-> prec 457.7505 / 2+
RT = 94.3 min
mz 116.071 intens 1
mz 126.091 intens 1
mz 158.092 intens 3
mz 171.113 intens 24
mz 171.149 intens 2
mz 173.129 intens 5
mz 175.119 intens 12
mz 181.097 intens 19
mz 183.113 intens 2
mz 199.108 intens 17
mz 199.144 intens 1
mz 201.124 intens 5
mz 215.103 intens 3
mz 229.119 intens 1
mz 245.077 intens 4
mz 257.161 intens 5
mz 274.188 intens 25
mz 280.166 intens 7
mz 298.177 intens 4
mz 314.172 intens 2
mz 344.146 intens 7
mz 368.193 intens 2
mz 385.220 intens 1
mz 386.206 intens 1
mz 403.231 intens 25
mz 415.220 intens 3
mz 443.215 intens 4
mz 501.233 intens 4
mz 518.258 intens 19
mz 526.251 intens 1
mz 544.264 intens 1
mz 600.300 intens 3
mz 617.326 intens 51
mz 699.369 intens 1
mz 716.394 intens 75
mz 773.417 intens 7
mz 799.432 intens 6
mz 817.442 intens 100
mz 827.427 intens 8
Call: PTVVDEVR [99%]
Modifications: none | Chemical formula: C39H67N11O14 | Precursor mass error: -0.5 ppm | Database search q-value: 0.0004 | Precursor neutral mass: 913.486 Da | Order taken from the database: none
Fragment annotation: 158.092: y1-NH3+; 171.113: a2+; 171.149: int(VV-CO); 173.129: int(TV-CO); 175.119: y1+; 181.097: b2-H2O+; 183.113: int(TV-H2O); 199.108: b2+; 199.144: int(VV); 201.124: int(TV); 215.103: int(VD); 229.119: int(EV); 245.077: int(DE); 257.161: y2-NH3+; 274.188: y2+; 280.166: b3-H2O+; 298.177: b3+; 314.172: int(VVD); 344.146: int(VDE); 385.220: y3-H2O+; 386.206: y3-NH3+; 403.231: y3+; 415.220: int(TVVD); 443.215: int(VVDE); 501.233: y4-NH3+; 518.258: y4+; 600.300: y5-NH3+; 617.326: y5+; 699.369: y6-NH3+; 716.394: y6+; 799.432: y7-H2O+; 817.442: y7+

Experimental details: Recorded for this sample: organism: Cuerna striata; material: spermatostyles (pooled from several males); extract: SDS-PAGE gel slice, in-gel tryptic digest; fraction: gel slice 3. The digest was prepared with trypsin. Spectra were acquired on Orbitrap Fusion Lumos.